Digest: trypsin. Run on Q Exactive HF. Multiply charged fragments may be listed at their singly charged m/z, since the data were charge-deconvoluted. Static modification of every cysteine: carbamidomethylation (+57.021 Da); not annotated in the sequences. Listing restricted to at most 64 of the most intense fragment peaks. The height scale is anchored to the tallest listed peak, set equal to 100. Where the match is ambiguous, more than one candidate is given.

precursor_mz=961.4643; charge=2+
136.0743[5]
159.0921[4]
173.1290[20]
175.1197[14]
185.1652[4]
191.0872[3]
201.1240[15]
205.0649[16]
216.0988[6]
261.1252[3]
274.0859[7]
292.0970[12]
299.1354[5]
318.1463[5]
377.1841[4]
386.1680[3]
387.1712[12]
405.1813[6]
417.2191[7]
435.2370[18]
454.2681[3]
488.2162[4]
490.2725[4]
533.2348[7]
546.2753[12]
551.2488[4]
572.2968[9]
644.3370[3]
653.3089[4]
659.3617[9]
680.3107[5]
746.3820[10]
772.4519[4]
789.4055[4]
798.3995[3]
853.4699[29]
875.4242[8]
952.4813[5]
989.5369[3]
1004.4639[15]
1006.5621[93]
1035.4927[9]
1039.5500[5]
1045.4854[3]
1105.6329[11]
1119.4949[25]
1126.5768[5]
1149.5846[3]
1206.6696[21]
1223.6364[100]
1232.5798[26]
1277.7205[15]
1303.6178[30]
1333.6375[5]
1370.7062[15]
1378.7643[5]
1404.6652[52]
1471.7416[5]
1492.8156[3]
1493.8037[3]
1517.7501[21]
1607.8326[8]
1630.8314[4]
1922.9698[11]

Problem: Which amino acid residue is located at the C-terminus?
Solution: R, arginine.

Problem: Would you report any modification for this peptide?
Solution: Yes, the peptide is modified: oxidation on M1.

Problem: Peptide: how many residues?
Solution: The peptide is 17 residues long.

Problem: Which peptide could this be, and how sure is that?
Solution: M[Oxidation]GSLLTALDEESLENQR (near certain)

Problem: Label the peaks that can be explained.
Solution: y1 +R = 175.1197, y3 +NQ = 417.2191, y6 +SLE = 746.3820, y7 +E = 875.4242, y8 +E = 1004.4639, y9 +D = 1119.4949, y10 +L = 1232.5798, y11 +A = 1303.6178, y12 +T = 1404.6652, y13 +L = 1517.7501, y14 +L = 1630.8314, b2 +M[Oxidation]G = 205.0649, b3 +S = 292.0970, b4 +L = 405.1813, y9-H2O 2+ = 551.2488, b3-H2O = 274.0859, b4-H2O = 387.1712, b5-CH4SO = 454.2681, a4 = 377.1841